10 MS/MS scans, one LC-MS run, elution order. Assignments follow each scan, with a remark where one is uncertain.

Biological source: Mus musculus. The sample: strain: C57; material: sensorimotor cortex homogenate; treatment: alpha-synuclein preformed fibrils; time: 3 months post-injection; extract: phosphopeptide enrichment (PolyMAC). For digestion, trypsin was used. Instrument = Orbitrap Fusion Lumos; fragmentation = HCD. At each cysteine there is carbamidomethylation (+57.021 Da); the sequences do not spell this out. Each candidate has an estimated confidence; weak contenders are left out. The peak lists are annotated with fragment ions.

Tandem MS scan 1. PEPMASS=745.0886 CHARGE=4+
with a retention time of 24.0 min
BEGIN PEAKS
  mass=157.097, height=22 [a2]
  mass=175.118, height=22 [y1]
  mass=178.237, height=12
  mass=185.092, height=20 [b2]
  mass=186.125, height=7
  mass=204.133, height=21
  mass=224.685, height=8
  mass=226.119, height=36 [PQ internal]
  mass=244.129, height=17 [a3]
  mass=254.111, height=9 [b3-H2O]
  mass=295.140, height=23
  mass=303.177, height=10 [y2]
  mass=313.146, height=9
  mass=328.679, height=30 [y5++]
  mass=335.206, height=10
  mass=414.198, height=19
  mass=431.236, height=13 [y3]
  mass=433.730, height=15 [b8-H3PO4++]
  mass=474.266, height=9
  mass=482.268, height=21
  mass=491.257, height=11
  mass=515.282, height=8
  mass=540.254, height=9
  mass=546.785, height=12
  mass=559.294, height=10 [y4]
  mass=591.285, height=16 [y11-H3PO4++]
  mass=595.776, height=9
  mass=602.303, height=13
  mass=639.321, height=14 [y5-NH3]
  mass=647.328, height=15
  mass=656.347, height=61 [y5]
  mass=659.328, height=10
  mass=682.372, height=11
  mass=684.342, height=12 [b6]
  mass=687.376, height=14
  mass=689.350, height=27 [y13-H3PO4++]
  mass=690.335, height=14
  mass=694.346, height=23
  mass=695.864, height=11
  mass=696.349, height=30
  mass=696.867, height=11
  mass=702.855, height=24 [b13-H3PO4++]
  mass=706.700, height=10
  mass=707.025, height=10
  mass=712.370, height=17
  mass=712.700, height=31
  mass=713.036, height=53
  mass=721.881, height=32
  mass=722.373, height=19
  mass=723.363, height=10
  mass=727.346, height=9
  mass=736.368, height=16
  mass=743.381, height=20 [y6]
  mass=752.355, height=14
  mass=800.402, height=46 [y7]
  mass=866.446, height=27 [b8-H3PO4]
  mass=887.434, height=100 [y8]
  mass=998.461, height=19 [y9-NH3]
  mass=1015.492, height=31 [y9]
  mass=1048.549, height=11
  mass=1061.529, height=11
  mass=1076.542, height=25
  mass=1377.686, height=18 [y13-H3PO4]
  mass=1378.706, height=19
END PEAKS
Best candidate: SPSQQRLS(ph)PQGQQPVS(ph)PQSGSPQQQR (0.95)
Monoisotopic mass: 2976.3240 Da

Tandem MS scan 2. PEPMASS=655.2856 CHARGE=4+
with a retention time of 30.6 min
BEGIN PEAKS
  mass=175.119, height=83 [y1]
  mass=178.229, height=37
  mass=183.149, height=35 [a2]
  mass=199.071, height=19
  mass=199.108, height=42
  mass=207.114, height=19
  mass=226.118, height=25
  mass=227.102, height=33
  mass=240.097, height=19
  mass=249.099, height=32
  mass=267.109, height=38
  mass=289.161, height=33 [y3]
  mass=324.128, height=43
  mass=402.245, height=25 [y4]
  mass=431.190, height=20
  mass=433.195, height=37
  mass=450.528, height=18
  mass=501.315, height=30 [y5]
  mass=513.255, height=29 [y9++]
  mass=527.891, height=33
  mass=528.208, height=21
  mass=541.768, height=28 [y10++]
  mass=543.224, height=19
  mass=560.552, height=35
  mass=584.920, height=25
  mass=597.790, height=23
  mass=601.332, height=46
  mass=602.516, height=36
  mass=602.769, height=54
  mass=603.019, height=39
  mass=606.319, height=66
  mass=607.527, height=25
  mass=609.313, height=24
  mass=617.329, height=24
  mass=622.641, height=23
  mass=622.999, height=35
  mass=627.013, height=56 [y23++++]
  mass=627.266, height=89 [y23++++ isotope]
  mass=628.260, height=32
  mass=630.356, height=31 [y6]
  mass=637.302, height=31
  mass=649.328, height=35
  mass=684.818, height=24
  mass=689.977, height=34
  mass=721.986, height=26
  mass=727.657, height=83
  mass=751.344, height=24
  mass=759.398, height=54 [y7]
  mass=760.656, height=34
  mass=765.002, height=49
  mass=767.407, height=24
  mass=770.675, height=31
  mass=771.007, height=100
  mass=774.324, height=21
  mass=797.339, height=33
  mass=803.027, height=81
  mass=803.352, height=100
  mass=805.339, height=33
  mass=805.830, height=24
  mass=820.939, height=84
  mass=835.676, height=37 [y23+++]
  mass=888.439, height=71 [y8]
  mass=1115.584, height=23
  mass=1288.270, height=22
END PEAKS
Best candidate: LPENGGNRAEDS(ph)SEGHEEEVLGGR (0.55) or LPENGGNRAEDSS(ph)EGHEEEVLGGR (0.30)

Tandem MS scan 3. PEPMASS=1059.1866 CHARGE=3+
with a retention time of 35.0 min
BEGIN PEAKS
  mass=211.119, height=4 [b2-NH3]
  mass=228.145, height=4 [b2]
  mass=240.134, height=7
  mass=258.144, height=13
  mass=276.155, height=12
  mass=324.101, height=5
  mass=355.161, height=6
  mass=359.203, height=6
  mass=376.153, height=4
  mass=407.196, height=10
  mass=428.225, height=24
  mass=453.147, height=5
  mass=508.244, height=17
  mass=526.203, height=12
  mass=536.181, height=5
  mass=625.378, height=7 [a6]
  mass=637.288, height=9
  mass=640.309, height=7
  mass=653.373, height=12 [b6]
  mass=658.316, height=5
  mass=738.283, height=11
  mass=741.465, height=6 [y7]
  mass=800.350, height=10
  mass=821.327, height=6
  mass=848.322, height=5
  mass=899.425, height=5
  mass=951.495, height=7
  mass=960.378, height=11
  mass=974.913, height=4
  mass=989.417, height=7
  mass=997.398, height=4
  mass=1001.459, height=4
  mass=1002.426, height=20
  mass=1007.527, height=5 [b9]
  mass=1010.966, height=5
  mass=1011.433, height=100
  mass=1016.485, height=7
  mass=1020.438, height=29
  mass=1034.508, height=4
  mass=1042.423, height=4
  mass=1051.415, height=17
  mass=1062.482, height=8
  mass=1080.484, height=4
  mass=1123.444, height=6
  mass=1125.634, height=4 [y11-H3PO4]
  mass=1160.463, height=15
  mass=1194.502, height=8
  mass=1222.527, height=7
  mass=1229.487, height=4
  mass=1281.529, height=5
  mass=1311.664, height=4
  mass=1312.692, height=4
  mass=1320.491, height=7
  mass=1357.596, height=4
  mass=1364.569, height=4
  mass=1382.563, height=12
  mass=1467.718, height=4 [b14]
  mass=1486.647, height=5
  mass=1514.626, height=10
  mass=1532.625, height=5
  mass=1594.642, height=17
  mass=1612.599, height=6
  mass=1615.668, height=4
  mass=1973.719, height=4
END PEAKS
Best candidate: ARPSQLPEQSSSAQQNGSVSDIS(ph)PVQAAKK (0.45) or ARPSQLPEQSSSAQQNGSVS(ph)DISPVQAAKK (0.10)

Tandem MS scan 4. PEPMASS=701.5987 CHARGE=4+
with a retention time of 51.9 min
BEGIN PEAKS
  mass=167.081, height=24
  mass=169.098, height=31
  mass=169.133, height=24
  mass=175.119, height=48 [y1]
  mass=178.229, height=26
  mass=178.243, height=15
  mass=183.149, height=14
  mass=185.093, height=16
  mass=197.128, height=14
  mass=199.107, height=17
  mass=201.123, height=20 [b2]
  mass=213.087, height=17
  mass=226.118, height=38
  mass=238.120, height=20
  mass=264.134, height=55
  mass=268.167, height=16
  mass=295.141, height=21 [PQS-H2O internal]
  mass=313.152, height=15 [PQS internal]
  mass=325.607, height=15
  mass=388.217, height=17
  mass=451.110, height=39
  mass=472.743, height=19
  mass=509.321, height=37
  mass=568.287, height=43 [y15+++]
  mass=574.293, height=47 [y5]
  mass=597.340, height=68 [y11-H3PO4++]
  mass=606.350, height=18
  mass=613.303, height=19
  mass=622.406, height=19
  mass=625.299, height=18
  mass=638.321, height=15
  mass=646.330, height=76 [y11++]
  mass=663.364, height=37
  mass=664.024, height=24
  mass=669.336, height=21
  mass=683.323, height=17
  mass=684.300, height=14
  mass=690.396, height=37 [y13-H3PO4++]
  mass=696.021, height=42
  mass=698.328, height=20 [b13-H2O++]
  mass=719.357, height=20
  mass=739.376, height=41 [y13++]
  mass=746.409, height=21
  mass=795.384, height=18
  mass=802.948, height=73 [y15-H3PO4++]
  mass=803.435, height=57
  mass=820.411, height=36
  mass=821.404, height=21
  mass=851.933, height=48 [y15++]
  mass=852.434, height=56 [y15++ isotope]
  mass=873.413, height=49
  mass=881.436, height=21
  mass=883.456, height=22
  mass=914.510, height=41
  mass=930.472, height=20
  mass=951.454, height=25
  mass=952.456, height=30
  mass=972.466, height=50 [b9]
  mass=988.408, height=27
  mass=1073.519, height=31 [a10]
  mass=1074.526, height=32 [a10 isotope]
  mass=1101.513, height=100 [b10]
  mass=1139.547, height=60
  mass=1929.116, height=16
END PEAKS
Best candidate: LSNGRTEDVEPQSVPLLARS(ph)PSTNR (0.90)
Monoisotopic mass: 2802.3661 Da

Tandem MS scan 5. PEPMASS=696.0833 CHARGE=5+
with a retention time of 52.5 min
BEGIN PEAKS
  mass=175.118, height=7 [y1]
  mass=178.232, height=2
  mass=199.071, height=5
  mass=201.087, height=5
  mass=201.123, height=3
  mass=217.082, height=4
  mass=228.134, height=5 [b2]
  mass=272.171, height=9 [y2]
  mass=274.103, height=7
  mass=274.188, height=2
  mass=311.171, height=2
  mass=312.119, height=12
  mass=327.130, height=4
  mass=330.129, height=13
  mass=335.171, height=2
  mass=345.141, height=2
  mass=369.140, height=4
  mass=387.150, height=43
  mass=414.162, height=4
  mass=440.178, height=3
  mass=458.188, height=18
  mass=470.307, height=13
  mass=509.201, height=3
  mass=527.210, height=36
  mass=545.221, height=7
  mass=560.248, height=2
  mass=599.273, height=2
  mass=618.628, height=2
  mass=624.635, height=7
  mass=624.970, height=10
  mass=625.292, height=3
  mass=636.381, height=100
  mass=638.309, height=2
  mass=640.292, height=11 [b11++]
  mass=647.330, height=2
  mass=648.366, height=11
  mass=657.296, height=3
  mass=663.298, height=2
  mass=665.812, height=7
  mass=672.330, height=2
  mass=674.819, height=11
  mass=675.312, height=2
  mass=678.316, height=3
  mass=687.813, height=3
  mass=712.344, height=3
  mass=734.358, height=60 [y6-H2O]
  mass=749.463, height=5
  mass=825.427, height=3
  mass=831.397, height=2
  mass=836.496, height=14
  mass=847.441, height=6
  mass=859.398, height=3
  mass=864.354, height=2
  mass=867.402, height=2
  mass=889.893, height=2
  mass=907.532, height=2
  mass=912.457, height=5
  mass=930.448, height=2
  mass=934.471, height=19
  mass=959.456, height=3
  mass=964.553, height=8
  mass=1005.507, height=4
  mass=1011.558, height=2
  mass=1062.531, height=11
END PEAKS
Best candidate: VQIPVS(ph)HPDPEPVSDNEDDS(ph)YDEEVHDPR (0.20) or VQIPVS(ph)HPDPEPVS(ph)DNEDDSYDEEVHDPR (0.20) or VQIPVS(ph)HPDPEPVSDNEDDSY(ph)DEEVHDPR (0.05)

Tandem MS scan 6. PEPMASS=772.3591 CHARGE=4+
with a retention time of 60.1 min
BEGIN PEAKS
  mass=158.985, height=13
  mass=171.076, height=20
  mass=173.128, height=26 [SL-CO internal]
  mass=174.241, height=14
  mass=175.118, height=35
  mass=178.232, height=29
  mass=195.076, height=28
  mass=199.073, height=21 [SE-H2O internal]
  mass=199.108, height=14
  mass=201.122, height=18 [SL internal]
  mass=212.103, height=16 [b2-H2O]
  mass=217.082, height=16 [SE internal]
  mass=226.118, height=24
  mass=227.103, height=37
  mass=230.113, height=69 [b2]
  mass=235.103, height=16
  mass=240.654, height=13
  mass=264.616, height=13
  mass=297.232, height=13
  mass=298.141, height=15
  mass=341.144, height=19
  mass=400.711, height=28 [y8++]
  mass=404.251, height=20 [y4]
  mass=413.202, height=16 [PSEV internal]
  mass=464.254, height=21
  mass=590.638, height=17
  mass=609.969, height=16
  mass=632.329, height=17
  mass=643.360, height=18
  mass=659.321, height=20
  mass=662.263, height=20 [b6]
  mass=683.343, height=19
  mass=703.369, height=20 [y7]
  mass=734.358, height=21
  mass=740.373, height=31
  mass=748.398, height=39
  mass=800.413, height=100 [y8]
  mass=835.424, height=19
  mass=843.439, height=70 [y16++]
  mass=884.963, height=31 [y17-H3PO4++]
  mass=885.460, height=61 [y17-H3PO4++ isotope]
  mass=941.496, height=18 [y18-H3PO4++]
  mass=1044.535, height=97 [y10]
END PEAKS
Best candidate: TQSESETQESLT(ph)PSEVTKPFPPSDASVK (0.85)
Monoisotopic mass: 3085.4017 Da

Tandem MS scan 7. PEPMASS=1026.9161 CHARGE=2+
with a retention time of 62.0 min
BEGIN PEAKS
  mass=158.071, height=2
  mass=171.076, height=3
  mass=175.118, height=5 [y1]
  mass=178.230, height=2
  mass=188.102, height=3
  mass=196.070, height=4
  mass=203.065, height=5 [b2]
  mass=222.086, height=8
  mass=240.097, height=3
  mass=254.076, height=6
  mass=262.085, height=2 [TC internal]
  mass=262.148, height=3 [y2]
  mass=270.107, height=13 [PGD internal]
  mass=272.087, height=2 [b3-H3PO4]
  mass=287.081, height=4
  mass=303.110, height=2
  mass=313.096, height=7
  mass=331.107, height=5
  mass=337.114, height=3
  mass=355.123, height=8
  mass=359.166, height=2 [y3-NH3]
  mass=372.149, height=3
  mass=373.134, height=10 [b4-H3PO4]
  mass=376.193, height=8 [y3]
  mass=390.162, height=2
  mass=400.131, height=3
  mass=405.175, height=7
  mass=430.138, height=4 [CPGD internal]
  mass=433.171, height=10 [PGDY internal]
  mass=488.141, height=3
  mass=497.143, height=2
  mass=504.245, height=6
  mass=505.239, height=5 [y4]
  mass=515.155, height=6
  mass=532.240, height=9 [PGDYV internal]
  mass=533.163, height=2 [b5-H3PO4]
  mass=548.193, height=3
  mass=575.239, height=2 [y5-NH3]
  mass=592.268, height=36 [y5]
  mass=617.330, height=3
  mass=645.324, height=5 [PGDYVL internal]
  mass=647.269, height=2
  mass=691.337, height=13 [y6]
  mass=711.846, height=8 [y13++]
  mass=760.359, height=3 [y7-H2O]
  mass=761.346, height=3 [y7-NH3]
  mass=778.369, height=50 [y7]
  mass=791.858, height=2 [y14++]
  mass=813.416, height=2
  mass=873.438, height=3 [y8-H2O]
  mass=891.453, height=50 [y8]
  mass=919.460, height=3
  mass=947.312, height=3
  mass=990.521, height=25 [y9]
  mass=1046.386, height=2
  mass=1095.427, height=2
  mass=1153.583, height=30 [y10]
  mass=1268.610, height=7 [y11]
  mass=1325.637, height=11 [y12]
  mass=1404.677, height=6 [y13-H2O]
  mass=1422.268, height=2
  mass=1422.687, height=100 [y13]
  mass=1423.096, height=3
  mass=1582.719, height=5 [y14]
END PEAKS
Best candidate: DSS(ph)TCPGDYVLSVSENSR (0.65) or DSST(ph)CPGDYVLSVSENSR (0.30)

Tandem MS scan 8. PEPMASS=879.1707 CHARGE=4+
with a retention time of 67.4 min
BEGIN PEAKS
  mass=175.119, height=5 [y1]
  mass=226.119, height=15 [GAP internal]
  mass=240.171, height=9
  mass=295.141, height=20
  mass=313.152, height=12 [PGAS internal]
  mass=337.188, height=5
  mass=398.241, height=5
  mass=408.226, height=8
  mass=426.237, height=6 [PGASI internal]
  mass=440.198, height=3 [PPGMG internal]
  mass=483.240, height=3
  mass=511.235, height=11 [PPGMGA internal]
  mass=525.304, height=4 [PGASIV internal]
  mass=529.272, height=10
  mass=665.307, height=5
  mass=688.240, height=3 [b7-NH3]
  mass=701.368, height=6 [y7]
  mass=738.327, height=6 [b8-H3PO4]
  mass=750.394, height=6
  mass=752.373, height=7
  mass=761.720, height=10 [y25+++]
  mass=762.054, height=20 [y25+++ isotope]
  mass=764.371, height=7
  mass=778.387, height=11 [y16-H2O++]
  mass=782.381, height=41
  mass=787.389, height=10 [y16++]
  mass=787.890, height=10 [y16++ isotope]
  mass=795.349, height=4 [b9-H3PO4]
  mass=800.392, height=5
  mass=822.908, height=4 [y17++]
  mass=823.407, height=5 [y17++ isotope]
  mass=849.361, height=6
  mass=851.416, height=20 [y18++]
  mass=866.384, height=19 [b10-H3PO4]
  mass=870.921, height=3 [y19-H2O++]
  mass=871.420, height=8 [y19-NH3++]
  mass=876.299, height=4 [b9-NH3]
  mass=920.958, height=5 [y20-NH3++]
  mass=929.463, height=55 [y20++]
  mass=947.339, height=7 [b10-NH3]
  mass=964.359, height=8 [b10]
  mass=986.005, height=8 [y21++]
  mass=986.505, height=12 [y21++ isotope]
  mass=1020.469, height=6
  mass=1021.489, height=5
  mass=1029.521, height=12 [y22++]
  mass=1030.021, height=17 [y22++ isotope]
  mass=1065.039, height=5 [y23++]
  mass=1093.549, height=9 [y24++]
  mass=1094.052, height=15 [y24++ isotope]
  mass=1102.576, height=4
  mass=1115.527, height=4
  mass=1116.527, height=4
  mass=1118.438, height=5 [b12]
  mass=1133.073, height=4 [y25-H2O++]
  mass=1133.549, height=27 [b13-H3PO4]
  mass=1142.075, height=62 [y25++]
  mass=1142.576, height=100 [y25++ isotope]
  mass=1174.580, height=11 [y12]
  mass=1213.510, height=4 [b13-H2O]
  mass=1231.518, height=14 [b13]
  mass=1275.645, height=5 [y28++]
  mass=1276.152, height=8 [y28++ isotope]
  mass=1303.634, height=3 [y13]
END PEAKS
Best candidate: QSGT(ph)PPGMGAPGIPGASIVGGAGGREPSTTSGGGQLNR (0.55) or QS(ph)GTPPGMGAPGIPGASIVGGAGGREPSTTSGGGQLNR (0.35)

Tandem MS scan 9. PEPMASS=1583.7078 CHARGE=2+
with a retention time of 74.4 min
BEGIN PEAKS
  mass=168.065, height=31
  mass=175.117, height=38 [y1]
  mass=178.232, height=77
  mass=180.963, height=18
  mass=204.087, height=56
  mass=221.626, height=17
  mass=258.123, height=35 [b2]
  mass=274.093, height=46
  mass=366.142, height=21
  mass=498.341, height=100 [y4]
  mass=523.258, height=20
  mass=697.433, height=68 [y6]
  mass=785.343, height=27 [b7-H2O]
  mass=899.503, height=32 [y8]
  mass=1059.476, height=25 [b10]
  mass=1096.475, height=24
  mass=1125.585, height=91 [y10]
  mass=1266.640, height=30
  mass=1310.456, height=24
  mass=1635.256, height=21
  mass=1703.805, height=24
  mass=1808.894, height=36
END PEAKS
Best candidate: WALSTEDANASDPSAEGTAS(ph)PESDAQPLIR (0.55)

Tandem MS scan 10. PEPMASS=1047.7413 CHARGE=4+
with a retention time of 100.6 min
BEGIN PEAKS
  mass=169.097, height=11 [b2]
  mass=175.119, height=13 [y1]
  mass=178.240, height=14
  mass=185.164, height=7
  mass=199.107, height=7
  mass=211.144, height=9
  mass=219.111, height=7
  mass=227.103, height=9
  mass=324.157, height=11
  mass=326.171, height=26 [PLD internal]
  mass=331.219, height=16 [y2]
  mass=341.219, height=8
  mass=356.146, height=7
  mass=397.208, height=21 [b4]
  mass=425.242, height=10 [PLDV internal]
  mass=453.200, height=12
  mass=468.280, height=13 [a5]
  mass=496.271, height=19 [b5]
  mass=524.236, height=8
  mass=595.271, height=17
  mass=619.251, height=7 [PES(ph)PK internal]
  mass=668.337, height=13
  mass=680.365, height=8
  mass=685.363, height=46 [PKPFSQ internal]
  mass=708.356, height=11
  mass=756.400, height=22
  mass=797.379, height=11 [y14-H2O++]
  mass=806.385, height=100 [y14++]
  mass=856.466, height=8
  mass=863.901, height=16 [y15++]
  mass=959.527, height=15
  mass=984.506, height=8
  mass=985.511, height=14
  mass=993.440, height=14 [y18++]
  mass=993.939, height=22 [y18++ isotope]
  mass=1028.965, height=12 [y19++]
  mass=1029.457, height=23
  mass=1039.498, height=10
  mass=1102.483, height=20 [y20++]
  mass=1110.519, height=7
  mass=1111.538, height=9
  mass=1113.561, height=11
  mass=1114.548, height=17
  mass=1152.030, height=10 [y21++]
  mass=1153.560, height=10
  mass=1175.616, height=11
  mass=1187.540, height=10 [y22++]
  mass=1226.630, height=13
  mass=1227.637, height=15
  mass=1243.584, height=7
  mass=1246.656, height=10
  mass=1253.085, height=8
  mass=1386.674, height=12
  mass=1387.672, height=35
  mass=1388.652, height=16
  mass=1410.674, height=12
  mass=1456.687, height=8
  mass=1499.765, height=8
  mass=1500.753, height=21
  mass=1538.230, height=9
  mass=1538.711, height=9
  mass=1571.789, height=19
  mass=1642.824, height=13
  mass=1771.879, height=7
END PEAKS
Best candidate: APLDVPES(ph)PKPFSQIQAVFAGSDDPFATALSMSEMDRR (0.70) or APLDVPESPKPFS(ph)QIQAVFAGSDDPFATALSMSEMDRR (0.15)